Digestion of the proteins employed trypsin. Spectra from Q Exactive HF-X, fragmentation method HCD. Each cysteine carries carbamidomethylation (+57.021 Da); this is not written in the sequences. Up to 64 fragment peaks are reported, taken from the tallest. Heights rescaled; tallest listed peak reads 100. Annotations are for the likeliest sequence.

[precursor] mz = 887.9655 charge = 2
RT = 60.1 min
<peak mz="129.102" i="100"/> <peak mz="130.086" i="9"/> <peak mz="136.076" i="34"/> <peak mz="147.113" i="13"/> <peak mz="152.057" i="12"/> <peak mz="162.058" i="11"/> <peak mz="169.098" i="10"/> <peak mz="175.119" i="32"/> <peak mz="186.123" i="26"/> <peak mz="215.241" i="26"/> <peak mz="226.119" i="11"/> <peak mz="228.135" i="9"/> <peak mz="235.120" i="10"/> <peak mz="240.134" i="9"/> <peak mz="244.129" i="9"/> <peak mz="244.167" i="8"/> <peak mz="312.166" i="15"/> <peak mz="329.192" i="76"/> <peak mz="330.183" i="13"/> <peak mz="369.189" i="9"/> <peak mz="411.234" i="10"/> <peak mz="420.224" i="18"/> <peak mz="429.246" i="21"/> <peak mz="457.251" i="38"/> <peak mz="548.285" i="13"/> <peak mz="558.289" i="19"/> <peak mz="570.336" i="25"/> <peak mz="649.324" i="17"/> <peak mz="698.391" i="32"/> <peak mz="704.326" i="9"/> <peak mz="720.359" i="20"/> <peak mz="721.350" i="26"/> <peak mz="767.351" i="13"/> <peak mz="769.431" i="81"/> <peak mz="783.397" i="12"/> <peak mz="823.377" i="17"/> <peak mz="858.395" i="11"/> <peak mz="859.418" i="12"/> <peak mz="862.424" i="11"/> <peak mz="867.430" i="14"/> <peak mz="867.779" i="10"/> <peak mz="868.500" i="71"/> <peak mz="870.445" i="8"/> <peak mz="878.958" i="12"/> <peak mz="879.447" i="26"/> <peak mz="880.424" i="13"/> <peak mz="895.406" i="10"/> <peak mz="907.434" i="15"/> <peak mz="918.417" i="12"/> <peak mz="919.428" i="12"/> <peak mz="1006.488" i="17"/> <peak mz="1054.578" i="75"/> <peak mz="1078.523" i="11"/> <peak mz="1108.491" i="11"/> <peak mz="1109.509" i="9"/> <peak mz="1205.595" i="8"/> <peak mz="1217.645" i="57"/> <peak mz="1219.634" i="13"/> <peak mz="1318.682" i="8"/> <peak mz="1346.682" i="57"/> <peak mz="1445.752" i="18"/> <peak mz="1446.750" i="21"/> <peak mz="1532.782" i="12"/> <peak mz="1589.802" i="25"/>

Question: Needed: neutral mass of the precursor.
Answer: Multiplying (m/z − 1.00728) by 2 gives a neutral mass of 1773.916 Da.

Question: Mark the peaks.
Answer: y1 +R 175.119 | y3 +PG 329.192 | y4 +Q 457.251 | y5 +I 570.336 | y6 +Q 698.391 | y7 +A 769.431 | y8 +V 868.500 | y9 +W 1054.578 | y10 +Y 1217.645 | y11 +E 1346.682 | y12 +V 1445.752 | y13 +S 1532.782 | y14 +G 1589.802 | b2 +GK 186.123 | b5 +GSV 429.246 | b6 +E 558.289 | b7 +Y 721.350 | b8 +W 907.434 | b9 +V 1006.488 | b11 +AQ 1205.595 | b12 +I 1318.682 | b13 +Q 1446.750 | b2-NH3 169.098 | b3-NH3 226.119 | b4-H2O 312.166 | b5-H2O 411.234 | b7-NH3 704.326 | parent-H2O^2 878.958 | parent-NH3^2 879.447 | internal GSV 244.129 | Y immonium 136.076

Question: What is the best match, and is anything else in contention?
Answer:
* GKGSVEYWVAQIQPGR (prob. 0.99)

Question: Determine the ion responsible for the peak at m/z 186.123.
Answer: m/z 186.123 represents b2, namely the first 2 residues (GK), charge 1+.

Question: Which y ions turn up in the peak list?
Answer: y1, y3, y4, y5, y6, y7, y8, y9, y10, y11, y12, y13 and y14.